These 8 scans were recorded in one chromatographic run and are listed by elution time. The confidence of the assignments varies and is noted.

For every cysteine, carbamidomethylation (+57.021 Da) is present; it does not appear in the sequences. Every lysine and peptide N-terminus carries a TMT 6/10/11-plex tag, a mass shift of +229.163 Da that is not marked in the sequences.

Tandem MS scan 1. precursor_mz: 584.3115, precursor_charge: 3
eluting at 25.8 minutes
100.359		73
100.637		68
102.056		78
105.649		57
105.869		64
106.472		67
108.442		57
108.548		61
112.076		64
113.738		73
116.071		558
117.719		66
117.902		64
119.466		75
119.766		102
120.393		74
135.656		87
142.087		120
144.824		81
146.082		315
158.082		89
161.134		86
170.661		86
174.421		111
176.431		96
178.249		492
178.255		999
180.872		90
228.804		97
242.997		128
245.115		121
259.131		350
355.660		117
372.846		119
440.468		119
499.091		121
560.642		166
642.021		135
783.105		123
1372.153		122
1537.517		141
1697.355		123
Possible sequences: not identified
Precursor neutral mass: 1749.913 Da

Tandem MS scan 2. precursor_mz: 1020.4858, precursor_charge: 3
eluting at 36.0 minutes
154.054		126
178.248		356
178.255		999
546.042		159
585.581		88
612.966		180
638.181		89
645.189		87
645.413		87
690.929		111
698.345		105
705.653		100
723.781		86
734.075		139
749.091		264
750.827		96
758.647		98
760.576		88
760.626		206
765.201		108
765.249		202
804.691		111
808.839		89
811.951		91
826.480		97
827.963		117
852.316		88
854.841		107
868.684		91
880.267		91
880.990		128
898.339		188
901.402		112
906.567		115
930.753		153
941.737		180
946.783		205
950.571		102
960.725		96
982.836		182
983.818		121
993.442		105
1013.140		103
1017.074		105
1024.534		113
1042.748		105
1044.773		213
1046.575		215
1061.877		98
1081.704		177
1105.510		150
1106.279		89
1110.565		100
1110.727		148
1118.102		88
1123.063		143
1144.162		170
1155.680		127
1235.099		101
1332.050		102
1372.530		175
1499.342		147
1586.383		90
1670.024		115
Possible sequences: unassigned
Precursor neutral mass: 3058.436 Da

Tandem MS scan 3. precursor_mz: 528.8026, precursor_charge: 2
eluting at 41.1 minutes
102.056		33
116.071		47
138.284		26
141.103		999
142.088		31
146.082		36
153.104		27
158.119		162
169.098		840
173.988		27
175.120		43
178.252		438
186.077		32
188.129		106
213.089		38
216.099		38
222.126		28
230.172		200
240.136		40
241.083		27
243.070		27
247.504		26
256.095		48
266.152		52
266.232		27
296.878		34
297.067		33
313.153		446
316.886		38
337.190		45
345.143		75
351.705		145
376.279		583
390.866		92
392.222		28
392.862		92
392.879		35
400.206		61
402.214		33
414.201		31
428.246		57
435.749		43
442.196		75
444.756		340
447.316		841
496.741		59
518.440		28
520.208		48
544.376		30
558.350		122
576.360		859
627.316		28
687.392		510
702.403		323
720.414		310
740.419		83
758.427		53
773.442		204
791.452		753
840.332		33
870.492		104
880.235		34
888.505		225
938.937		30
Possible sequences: none found
Precursor neutral mass: 1055.591 Da

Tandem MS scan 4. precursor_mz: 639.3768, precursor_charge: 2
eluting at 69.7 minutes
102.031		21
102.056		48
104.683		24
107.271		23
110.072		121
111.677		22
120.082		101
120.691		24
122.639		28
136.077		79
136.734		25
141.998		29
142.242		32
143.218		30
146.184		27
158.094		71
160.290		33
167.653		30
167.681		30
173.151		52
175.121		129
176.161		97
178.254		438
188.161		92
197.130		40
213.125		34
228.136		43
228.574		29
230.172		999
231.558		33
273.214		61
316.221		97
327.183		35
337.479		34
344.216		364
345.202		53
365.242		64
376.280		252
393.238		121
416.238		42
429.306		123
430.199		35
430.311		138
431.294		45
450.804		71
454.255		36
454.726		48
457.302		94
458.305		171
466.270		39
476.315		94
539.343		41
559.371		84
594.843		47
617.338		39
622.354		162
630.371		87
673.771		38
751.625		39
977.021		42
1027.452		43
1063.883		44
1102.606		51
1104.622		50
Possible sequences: unidentified
Precursor neutral mass: 1276.739 Da

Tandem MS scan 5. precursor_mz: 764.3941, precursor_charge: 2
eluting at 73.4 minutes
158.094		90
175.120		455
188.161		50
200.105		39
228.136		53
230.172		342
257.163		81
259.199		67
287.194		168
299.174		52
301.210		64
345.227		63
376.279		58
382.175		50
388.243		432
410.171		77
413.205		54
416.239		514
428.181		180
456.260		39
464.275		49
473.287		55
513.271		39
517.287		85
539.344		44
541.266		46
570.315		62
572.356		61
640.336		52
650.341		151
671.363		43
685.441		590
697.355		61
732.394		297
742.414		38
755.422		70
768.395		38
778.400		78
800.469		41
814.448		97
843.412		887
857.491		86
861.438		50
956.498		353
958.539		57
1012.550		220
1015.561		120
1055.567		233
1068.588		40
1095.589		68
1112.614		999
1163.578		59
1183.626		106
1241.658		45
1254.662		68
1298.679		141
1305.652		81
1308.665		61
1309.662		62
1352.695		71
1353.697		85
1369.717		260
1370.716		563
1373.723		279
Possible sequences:
1) AYADQM(ox)LSLDR (0.55)
2) something unlisted (0.45)
Precursor neutral mass: 1526.774 Da
Fragment matches:
- y(1), 175.120
- b(1), 301.210
- b(2), 464.275
- b(4), 650.341
- b(5), 778.400
- y(1)-NH3, 158.094
- y(7)-CH4SO, 814.448
- y(10)-CH4SO, 1163.578
- b(6)-CH4SO, 861.438
- p-CH4SO²⁺, 732.394
- intact tag, 230.172
Likely also present: GEPGTGDIVQAVR/2 at m/z 764.43, with y(3) 345.227, b(2) 416.239, y(4) 473.287, b(4) 570.315, y(5) 572.356, b(5) 671.363, y(6) 685.441, y(7) 800.469, b(7) 843.412, y(8) 857.491, b(8) 956.498, y(9) 958.539, y(10) 1015.561, b(9) 1055.567, y(11) 1112.614, b(10) 1183.626, y(12) 1241.658, b(11) 1254.662

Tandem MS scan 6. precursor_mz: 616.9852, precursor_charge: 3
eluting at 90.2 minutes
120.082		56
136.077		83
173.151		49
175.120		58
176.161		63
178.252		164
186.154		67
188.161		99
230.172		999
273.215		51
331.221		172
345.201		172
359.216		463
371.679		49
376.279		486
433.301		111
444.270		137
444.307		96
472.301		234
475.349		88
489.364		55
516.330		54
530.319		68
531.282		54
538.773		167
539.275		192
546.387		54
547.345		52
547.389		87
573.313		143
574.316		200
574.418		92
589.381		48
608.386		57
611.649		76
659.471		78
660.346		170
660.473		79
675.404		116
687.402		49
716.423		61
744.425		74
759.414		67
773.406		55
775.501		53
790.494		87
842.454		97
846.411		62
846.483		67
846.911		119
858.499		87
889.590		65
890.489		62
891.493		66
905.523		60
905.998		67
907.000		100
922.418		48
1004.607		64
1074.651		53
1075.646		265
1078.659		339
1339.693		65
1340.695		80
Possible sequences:
1) EEERVSSGSQELNR (0.30)
2) something unlisted (0.70)
Precursor neutral mass: 1847.934 Da
Fragment matches:
- y(1), 175.120
- y(10)²⁺, 538.773
- b(1), 359.216
- b(4), 773.406
- a(1), 331.221
- intact tag, 230.172
- y(10)²⁺+i, 539.275

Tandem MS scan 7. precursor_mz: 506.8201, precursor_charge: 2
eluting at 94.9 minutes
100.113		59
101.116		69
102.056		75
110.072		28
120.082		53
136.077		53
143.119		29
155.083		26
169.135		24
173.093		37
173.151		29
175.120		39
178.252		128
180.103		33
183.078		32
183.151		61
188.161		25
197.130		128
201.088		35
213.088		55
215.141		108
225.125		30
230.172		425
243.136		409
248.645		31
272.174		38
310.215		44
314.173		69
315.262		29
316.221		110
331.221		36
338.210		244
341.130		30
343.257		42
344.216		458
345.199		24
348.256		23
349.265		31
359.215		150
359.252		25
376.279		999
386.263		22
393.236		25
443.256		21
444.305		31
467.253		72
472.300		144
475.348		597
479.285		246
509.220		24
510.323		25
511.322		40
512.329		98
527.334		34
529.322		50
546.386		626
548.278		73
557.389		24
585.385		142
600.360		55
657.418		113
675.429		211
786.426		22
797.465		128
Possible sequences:
1) AEIIIPQ (0.30)
2) something unlisted (0.70)
Precursor neutral mass: 1011.626 Da
Fragment matches:
- E immonium, 102.056
- intact tag, 230.172

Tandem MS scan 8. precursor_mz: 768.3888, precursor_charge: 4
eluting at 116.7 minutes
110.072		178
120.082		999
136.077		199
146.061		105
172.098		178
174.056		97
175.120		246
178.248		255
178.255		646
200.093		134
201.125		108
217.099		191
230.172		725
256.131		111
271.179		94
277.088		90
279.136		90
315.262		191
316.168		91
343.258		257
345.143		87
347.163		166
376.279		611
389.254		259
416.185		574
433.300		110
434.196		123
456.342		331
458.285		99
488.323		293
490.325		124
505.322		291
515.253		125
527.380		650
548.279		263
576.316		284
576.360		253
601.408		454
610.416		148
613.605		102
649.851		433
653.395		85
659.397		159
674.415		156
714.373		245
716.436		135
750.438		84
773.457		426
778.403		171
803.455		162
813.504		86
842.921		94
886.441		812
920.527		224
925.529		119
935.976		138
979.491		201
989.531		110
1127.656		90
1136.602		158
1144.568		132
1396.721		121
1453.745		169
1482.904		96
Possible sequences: none found
Precursor neutral mass: 3069.526 Da

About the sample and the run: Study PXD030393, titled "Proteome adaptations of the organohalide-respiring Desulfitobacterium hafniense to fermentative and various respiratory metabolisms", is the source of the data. The sample under study is from Desulfitobacterium hafniense DCB-2. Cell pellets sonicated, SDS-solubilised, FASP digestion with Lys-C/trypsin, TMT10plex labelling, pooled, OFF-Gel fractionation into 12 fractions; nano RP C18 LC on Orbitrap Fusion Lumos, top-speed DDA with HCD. Sample conditions: strain: DCB-2; material: cells; extract: OFF-Gel peptide fraction; fraction: 01. Enzymatic digestion was performed using trypsin. Tandem mass spectra were obtained on Orbitrap Fusion Lumos by means of HCD fragmentation.